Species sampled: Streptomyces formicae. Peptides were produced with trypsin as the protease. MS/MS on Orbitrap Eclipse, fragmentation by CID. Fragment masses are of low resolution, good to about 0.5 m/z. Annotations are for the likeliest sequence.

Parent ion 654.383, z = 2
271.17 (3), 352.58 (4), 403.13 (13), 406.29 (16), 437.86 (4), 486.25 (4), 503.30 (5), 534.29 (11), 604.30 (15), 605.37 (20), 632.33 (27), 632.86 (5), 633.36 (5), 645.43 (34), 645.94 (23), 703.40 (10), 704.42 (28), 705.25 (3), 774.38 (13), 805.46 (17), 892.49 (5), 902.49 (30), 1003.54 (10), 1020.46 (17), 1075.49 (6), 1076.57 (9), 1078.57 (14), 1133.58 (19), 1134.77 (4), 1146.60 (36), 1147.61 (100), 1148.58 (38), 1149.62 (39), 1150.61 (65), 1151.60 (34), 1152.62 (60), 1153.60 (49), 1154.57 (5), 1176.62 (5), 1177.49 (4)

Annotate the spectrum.
503.30 (y4), 604.30 (y5 +T), 703.40 (y6 +V), 774.38 (y7 +A), 902.49 (y8 +Q), 406.29 (b1 +(tmtpro)-T), 534.29 (b2 +Q), 605.37 (b3 +A), 704.42 (b4 +V), 805.46 (b5 +T), 892.49 (b6 +S), 1020.46 (b7 +Q), 1133.58 (b8 +I), 271.17 (y2-NH3), 486.25 (y4-NH3), 1003.54 (b7-NH3), 645.43 (p-H2O++), 705.25 (b4 isotope), 1134.77 (b8 isotope)

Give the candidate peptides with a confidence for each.
(tmtpro)-TQAVTSQIR 99%